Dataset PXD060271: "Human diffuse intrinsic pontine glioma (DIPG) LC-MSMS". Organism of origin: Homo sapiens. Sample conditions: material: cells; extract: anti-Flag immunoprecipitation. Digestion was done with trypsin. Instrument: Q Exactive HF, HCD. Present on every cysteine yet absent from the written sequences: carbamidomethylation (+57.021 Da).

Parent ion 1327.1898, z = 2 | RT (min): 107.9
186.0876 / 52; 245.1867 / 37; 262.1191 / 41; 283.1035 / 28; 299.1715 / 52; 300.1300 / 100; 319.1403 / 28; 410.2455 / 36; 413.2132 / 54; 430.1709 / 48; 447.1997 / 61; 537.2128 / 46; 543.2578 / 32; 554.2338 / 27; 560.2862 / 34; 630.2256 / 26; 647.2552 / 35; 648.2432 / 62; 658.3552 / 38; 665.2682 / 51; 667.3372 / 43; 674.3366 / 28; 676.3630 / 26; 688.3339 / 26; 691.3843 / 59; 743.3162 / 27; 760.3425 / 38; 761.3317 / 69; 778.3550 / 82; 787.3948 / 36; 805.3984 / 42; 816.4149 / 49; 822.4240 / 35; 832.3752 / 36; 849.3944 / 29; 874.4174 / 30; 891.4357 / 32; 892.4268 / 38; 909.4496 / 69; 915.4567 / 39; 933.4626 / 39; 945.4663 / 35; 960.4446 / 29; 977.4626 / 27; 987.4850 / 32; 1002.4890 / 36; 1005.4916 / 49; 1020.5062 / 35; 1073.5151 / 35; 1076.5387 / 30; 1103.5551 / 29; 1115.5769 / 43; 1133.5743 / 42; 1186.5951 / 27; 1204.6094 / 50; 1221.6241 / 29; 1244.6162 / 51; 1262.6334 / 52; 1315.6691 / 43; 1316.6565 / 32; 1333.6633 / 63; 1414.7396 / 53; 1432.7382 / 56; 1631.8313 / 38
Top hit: GIGTVTFEQSIEAVQAISMFNGQLL - 0.99
Molecular formula: C118H189N29O38S | Calculated mass: 2652.3469 Da | Cleavages seen: 13 of 24 | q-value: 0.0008 | Species: Homo sapiens | Order not shown by the fragments: G1-F7, Q15-A16, F20-Q23
Peak identities: 186.0876 int GQ | 245.1867 y2 | 262.1191 int FN | 299.1715 int AVQ | 300.1300 int NGQ | 319.1403 int FNG | 410.2455 b5-H2O | 413.2132 int NGQL | 447.1997 int FNGQ | 658.3552 b7-H2O | 676.3630 b7 | 691.3843 y6 | 787.3948 b8-H2O | 805.3984 b8 | 822.4240 y7 | 891.4357 y8-H2O | 892.4268 y8-NH3 | 909.4496 y8 | 915.4567 b9-H2O | 933.4626 b9 | 1002.4890 b10-H2O | 1005.4916 y9-NH3 | 1020.5062 b10 | 1076.5387 y10-NH3 | 1115.5769 b11-H2O | 1133.5743 b11 | 1204.6094 y11-NH3 | 1221.6241 y11 | 1244.6162 b12-H2O | 1262.6334 b12 | 1315.6691 b13-H2O | 1316.6565 b13-NH3 | 1333.6633 b13 | 1414.7396 b14-H2O | 1432.7382 b14 | 1631.8313 b16